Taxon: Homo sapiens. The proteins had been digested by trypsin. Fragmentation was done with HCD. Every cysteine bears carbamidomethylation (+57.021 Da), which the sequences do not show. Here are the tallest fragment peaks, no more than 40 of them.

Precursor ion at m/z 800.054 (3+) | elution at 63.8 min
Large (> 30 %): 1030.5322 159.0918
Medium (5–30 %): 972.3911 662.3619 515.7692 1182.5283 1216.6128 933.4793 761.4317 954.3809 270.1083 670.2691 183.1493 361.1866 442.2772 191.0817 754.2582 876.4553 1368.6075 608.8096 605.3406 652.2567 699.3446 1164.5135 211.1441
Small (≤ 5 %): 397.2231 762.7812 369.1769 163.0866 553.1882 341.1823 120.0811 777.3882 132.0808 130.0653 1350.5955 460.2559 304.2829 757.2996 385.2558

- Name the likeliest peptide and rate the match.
  ADGPDDVSSQPLWPGDVGYGPLR, firm, 99%

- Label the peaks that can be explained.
  159.0918: imm W; 183.1493: internal PL-CO; 211.1441: internal PL; 270.1083: internal DGP; 369.1769: internal PGDV; 385.2558: y3; 397.2231: internal PLW; 442.2772: y4; 515.7692: y10²⁺; 553.1882: b6-H2O; 605.3406: y5; 608.8096: y11²⁺; 652.2567: b7-H2O; 662.3619: y6; 670.2691: b7; 757.2996: b8; 761.4317: y7; 876.4553: y8; 933.4793: y9; 954.3809: b10-H2O; 972.3911: b10; 1030.5322: y10; 1164.5135: b12-H2O; 1182.5283: b12; 1216.6128: y11; 1350.5955: b13-H2O; 1368.6075: b13

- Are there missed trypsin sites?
  No missed sites.